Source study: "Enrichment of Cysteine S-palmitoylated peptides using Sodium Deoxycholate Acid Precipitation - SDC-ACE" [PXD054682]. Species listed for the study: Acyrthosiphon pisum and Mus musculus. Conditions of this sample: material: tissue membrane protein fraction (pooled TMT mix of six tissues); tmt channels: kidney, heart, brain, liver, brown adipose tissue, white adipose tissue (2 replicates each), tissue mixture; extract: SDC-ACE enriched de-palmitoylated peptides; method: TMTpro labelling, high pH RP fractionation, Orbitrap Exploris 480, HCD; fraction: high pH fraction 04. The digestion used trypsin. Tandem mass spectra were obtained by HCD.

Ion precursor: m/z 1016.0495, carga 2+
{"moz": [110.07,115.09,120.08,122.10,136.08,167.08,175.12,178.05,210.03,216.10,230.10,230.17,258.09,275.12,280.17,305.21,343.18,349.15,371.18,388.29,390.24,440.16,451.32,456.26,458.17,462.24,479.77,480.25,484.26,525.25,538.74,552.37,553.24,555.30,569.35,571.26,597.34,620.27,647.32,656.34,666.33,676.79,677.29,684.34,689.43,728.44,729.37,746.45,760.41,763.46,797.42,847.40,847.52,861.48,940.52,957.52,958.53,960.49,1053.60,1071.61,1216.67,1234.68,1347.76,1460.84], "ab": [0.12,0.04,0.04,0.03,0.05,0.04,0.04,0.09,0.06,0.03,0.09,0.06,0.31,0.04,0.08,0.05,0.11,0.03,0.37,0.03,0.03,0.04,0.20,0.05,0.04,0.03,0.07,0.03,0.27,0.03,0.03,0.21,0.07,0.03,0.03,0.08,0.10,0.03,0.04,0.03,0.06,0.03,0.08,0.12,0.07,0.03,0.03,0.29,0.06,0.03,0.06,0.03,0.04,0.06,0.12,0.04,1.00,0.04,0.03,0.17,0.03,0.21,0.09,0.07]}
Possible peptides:
1) EAPC[+57.0215]ILIYIPDGHTK[+304.2071] 99%
Modified residues: carbamidomethylation on C4 and a TMTpro tag on K15
Elemental formula: C86[13C]7H148N20[15N]2O26S
Error: +0.6 ppm
Cleavages seen: 11 of 14
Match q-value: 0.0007
Neutral mass: 2030.084 Da
Order taken from the database: E1-C4
Matched peaks: Imm-H at 110.07 | Imm-Y at 136.08 | int(PC[+57.0215]-CO) at 230.10 | int(PC[+57.0215]) at 258.09 | cleaved tag at 305.21 | int(PC[+57.0215]I) at 371.18 | int(LIY) at 390.24 | b4-H2O at 440.16 | y1 at 451.32 | b4 at 458.17 | int(PC[+57.0215]IL) at 484.26 | y2 at 552.37 | b5-H2O at 553.24 | b5 at 571.26 | int(PC[+57.0215]ILI) at 597.34 | a6 at 656.34 | b6-H2O at 666.33 | b6 at 684.34 | y3 at 689.43 | y4-H2O at 728.44 | y4 at 746.45 | int(PC[+57.0215]ILIY) at 760.41 | b7 at 797.42 | y5 at 861.48 | y6-H2O at 940.52 | y6 at 958.53 | b8 at 960.49 | y7-H2O at 1053.60 | y7 at 1071.61 | y8-H2O at 1216.67 | y8 at 1234.68 | y9 at 1347.76 | y10 at 1460.84